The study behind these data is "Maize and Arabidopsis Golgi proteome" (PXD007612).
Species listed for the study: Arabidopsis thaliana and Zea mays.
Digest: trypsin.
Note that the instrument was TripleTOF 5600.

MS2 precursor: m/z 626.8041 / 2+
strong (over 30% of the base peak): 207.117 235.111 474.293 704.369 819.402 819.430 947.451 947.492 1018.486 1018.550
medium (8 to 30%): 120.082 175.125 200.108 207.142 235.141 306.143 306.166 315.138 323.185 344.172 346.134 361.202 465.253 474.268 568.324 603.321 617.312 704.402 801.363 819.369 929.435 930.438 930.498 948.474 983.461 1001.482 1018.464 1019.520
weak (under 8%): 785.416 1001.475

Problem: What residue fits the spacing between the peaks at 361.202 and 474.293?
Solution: Delta = 113.091; match: leucine or isoleucine (L/I) (residue mass 113.084).

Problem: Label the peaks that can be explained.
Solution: 120.082 is imm. F; 175.125 is y(1); 207.117 is a(2); 235.111 is b(2); 306.143 is b(3); 344.172 is y(2)-NH3; 361.202 is y(2); 474.293 is y(3); 603.321 is y(4); 704.369 is y(5); 801.363 is y(6)-H2O; 819.402 is y(6); 929.435 is y(7)-H2O; 930.438 is y(7)-NH3; 947.451 is y(7); 1001.475 is y(8)-NH3; 1018.486 is y(8)

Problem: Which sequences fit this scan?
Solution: SFAQDTELWR
Conf.: near certain
Other contenders: n/a

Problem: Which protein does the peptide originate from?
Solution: Methyltransferase (LOC101027245, K7TZA6, Zea mays), residues 466 to 475; it is shared, with other genes numbering 3.